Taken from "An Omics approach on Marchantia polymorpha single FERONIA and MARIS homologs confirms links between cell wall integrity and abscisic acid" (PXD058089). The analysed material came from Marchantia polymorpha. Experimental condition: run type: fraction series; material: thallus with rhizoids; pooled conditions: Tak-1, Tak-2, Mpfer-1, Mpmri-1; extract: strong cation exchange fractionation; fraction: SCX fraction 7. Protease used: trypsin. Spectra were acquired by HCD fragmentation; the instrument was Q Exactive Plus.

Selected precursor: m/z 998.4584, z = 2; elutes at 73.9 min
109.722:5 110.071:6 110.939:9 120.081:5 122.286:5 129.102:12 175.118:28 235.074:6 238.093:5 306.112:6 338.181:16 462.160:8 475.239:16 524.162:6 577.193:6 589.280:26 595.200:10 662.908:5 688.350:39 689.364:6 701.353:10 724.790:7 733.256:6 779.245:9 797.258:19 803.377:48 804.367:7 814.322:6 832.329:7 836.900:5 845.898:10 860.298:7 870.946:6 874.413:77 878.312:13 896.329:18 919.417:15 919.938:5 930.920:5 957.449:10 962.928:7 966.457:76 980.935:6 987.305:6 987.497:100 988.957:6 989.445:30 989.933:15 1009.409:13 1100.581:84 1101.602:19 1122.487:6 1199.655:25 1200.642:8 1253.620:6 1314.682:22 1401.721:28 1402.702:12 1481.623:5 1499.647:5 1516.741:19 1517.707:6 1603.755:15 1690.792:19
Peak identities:
mz,ion
175.118,y1
338.181,y2
475.239,y3
589.280,y4
688.350,y5
803.377,y6
874.413,y7
987.497,y8
1100.581,y9
1199.655,y10
1314.682,y11
1401.721,y12
701.353,y12(2+)
1516.741,y13
1603.755,y14
1690.792,y15
845.898,y15(2+)
919.417,y16(2+)
962.928,y17(2+)
306.112,b3
595.200,b6
797.258,b8
896.329,b9
1009.409,b10
1122.487,b11
836.900,y15-H2O(2+)
462.160,b5-H2O
577.193,b6-H2O
733.256,b8-CH4SO
779.245,b8-H2O
832.329,b9-CH4SO
878.312,b9-H2O
966.457,parent-CH4SO(2+)
989.445,parent-H2O(2+)
989.933,parent-NH3(2+)
235.074,SM(ox) internal
110.071,immonium H
Call: ASM(ox)SSDSDVILADVNHYR
Estimated probability: 99%
Not ruled out: nothing close
Mods: oxidation on M3 | Chemical formula: C82H130N24O32S | Monoisotopic mass: 1994.9004 Da | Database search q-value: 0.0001 | From protein: Light-independent protochlorophyllide reductase subunit B (chlB, P26238) | Position in protein: 111-128 | Organism: Marchantia polymorpha | Neutral mass: 1994.902 Da